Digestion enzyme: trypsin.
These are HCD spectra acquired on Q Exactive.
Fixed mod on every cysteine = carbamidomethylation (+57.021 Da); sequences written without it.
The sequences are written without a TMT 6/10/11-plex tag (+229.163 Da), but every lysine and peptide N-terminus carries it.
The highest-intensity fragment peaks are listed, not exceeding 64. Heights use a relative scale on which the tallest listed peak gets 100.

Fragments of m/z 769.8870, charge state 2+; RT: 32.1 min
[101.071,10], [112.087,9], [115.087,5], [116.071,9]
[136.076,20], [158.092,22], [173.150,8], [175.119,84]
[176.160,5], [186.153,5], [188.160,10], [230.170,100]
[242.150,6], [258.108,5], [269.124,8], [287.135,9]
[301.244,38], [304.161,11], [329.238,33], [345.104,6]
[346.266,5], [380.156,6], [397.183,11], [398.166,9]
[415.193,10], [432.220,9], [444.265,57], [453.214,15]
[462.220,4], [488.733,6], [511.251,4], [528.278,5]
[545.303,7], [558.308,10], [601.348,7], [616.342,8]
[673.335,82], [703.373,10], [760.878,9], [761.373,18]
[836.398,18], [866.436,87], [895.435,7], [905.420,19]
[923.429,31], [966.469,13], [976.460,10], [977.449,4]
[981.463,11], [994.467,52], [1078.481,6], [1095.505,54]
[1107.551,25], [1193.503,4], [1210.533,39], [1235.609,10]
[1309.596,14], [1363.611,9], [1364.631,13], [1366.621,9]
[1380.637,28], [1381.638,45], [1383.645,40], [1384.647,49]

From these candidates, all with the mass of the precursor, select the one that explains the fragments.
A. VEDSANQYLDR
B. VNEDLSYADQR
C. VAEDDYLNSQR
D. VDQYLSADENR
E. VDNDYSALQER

Candidate E.

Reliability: almost certain
Matched peaks: 175.119 is y1; 304.161 is y2; 432.220 is y3; 545.303 is y4; 616.342 is y5; 703.373 is y6; 866.436 is y7; 981.463 is y8; 1095.505 is y9; 1210.533 is y10; 329.238 is b1; 444.265 is b2; 558.308 is b3; 673.335 is b4; 836.398 is b5; 923.429 is b6; 994.467 is b7; 1107.551 is b8; 1235.609 is b9; 158.092 is y1-NH3; 287.135 is y2-NH3; 415.193 is y3-NH3; 528.278 is y4-NH3; 1078.481 is y9-NH3; 1193.503 is y10-NH3; 905.420 is b6-H2O; 976.460 is b7-H2O; 977.449 is b7-NH3; 301.244 is a1; 895.435 is a6; 966.469 is a7; 760.878 is prec-H2O(2+); 761.373 is prec-NH3(2+); 242.150 is int LQ; 258.108 is int QE; 345.104 is int DND; 101.071 is imm Q; 112.087 is imm R-NH3; 136.076 is imm Y; 230.170 is tag ion